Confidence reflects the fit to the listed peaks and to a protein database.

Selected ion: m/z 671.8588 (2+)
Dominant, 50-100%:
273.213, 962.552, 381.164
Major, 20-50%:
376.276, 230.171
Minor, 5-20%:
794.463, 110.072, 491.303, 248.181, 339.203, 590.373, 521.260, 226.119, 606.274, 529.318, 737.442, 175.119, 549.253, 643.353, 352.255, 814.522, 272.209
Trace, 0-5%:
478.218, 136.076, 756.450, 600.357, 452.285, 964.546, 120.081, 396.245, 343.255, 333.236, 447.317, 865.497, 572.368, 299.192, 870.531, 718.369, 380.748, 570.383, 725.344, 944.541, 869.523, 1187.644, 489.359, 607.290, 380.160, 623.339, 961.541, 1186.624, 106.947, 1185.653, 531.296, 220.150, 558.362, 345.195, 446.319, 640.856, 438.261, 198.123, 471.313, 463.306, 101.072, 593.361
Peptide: [TMT6plex]-C[Trioxidation]PAGFVDK[TMT6plex]
ID confidence: very likely, 90%
PTMs: a TMT 6/10/11-plex tag on the N-terminus, trioxidation on C1 and a TMT 6/10/11-plex tag on K8
Monoisotopic mass: 1341.7004 Da
Precursor mass error: +1.9 ppm
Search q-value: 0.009
Taxon: Rattus norvegicus
Observed mass: 1341.703 Da
Residues the ladder does not order: none
Fragment annotation: immonium F = 120.081; internal PAG = 226.119; whole tag = 230.171; y1 = 376.276; b1 = 381.164; b2 = 478.218; y2 = 491.303; a3 = 521.260; b3 = 549.253; y3-H2O = 572.368; y3 = 590.373; b4 = 606.274; y4 = 737.442; y5 = 794.463; y6 = 865.497; y7-H2O = 944.541; y7 = 962.552

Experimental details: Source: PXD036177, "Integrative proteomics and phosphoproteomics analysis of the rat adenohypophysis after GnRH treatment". Sample: Rattus norvegicus. Sample conditions: material: adenohypophysis; multiplexed conditions: negative control and GnRH (gonadorelin) treated. Enzyme used for proteolysis: trypsin. Mass spectrometer Q Exactive HF, fragmentation HCD.